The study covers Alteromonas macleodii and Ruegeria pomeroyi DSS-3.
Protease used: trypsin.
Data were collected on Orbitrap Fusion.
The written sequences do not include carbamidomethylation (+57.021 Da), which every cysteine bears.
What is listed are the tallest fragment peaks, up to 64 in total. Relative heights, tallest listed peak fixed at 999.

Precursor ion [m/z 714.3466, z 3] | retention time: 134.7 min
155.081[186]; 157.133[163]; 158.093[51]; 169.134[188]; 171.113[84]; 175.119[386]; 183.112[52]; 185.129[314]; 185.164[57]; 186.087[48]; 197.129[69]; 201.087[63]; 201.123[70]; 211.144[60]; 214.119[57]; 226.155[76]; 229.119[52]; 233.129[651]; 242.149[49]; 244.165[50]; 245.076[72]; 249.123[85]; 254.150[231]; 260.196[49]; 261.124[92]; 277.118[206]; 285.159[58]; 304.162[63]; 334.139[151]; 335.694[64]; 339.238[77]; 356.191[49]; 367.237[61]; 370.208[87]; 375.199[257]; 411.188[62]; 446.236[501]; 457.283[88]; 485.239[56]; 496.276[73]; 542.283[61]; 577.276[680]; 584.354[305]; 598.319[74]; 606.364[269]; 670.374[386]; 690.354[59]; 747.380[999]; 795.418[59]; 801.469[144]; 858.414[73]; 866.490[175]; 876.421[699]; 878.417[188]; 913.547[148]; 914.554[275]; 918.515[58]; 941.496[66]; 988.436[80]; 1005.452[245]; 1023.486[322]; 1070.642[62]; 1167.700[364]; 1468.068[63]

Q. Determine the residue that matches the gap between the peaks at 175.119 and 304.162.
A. The step is 129.043; glutamate (E) has residue mass 129.043 and matches it.

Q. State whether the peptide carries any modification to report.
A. None to report.

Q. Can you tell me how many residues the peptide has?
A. A total of 19 residues.

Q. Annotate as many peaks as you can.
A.
- a2, 157.133
- y1-NH3, 158.093
- int. AV, 171.113
- y1, 175.119
- b2, 185.129
- int. NA, 186.087
- int. AE, 201.087
- int. VN, 214.119
- int. DE, 245.076
- int. FE-CO, 249.123
- int. FE, 277.118
- y2, 304.162
- int. FEG, 334.139
- int. AVNA, 356.191
- y3, 375.199
- y4, 446.236
- y5, 577.276
- b6, 598.319
- y6, 690.354
- y7, 747.380
- b9-NH3, 988.436
- b9, 1005.452
- y9, 1023.486

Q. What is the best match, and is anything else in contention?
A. IAVNAEYDELFEGLMAAER
Certainty: secure

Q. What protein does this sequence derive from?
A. Ribosomal RNA small subunit methyltransferase H (rsmH, Q5LU79, Ruegeria pomeroyi), residues 210 to 228.

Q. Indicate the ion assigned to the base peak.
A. m/z: 747.380 | Ion: y7 | Description: the last 7 residues (GLMAAER), charge 1+